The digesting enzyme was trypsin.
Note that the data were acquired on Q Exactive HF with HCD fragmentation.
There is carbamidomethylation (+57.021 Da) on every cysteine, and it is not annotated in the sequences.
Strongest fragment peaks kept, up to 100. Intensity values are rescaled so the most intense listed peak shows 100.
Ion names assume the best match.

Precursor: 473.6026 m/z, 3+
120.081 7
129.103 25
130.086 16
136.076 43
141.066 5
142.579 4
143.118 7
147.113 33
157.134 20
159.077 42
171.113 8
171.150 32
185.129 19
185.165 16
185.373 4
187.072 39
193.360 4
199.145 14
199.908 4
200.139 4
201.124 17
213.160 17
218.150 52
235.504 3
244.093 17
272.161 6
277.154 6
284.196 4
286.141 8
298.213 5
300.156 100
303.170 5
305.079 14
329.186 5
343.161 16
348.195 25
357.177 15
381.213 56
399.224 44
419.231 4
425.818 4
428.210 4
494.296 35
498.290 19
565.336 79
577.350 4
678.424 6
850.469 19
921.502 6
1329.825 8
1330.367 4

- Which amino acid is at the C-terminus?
  K, lysine.

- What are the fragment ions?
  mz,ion
147.113,y1
218.150,y2
381.213,y3
494.296,y4
565.336,y5
678.424,y6
850.469,y8
921.502,y9
187.072,b2
300.156,b3
399.224,b4
498.290,b5
129.103,y1-H2O
130.086,y1-NH3
200.139,y2-H2O
201.124,y2-NH3
159.077,a2
272.161,a3
143.118,internal VA-CO
157.134,internal AI-CO
171.113,internal VA
171.150,internal VV-CO
185.129,internal AI
185.165,internal IV-CO
199.145,internal VV
213.160,internal IV
244.093,internal AGD
277.154,internal LY
284.196,internal AIV
286.141,internal GDI
298.213,internal IAL
343.161,internal VAGD
348.195,internal ALY
357.177,internal AGDI
419.231,internal ALYA
136.076,imm Y

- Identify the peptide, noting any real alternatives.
  #1 DAIVVAGDIALYAK (prob. 0.99)